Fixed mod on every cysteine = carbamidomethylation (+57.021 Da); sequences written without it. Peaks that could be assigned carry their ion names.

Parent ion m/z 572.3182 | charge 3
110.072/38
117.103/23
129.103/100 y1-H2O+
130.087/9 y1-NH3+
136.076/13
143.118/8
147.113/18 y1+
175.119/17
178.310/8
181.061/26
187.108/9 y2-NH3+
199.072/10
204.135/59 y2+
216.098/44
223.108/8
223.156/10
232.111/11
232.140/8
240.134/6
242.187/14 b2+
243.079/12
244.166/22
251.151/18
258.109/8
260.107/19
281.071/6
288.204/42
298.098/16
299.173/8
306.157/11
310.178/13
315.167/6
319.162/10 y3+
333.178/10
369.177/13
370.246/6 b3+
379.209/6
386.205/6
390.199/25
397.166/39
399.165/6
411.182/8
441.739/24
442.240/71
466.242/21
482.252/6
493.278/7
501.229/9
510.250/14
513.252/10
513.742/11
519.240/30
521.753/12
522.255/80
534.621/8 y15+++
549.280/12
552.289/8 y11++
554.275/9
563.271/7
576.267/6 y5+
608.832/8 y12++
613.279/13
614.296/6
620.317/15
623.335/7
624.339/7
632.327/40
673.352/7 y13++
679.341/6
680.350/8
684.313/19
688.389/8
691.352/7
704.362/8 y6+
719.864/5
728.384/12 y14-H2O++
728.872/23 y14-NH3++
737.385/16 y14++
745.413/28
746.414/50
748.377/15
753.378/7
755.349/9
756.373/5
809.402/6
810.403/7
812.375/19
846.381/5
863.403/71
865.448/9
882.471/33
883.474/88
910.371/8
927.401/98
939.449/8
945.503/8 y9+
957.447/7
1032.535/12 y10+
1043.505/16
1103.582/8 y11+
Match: LKQELASGALKQEN(deam)GK
Assignment confidence: strong
Modified residues: deamidation on N14
Formula: C73H127N21O26
Calculated mass: 1713.9261 Da
Matched intensity: 19%
Bond coverage: 12 of 15
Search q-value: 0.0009
Neutral mass: 1713.933 Da
Order not fixed by the main ion series: G8-L10, Q12-E13

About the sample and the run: Protein digestion was performed with trypsin. Setup: Orbitrap Fusion Lumos, HCD.